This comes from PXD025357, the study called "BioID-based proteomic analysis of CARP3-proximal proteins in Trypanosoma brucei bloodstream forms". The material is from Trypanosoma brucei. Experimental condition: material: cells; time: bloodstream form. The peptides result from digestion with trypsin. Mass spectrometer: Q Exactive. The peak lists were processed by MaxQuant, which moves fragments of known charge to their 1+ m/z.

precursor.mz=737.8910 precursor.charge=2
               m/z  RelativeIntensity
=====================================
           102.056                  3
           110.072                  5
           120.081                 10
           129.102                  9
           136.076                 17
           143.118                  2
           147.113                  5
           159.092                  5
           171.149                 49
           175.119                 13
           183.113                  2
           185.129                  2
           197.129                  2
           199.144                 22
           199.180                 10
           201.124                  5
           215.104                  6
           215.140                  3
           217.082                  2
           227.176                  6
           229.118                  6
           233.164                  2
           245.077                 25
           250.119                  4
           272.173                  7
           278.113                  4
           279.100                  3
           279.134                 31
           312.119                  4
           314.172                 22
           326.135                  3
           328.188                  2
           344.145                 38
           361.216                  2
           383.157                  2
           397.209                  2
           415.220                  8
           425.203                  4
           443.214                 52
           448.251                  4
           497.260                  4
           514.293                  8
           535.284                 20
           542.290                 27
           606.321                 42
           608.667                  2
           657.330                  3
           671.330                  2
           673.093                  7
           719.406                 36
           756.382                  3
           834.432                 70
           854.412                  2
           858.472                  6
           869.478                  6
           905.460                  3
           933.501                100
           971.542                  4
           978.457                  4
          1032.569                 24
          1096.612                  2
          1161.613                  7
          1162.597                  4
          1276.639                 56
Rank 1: VVDEVVDIASSSVR (99%)
PTMs: none | Elemental formula: C62H107N17O24 | Theoretical neutral mass: 1473.7675 Da | Explained intensity: 74% | Backbone bonds with an ion: 11 of 13 | Protein match: Dynein heavy chain, putative (Tb03.27F10.490, Q57WX6) | Protein positions: 1416-1429 | Neutral mass: 1473.767 Da | Residues the ladder does not order: S12-V13
Ion assignments:
mz,ion
102.06,immonium E
171.15,a2
175.12,y1
185.13,internal IA
199.14,b2
201.12,internal EV-28
215.10,internal VD
217.08,internal DE-28
229.12,internal EV
245.08,internal DE
314.17,b3
326.14,internal VDE-18
328.19,internal EVV
344.15,internal VDE
361.22,y3
415.22,a4
425.20,b4-18
443.21,b4
448.25,y4
535.28,y5
606.32,y6
719.41,y7
756.38,b7
834.43,y8
933.50,y9
1032.57,y10
1161.61,y11
1276.64,y12